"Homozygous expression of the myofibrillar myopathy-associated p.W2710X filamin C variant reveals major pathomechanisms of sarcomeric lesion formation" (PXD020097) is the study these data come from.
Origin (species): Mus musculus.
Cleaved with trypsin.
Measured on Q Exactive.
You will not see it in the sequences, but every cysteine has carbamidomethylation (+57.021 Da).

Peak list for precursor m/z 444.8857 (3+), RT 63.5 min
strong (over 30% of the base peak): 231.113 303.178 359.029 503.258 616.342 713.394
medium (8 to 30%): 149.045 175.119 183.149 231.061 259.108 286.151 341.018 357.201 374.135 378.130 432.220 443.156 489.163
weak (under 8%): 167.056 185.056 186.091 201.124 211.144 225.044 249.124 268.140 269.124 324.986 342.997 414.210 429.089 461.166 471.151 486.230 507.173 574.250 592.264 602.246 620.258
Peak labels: 175.119 y1 +R, 303.178 y2 +Q, 432.220 y3 +E, 503.258 y4 +A, 616.342 y5 +L, 713.394 y6 +P, 357.201 y6 2+, 507.173 b4, 620.258 b5 +L, 286.151 y2-NH3, 414.210 y3-H2O, 486.230 y4-NH3, 259.108 b2-H2O, 374.135 b3-H2O, 489.163 b4-H2O, 602.246 b5-H2O, 249.124 a2, 592.264 a5, 183.149 LP-CO internal, 211.144 LP internal, 231.061 DD internal, 378.130 FDD internal
Proposed sequence: EFDDLPLAEQR
Conf.: 99%
Modified residues: none
Chemical formula: C58H89N15O21
Mass error: -0.4 ppm
Explained intensity: 62%
Bonds covered: 7 of 10
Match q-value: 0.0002
Precursor neutral mass: 1331.635 Da
Stretches of unproven order: E1-D4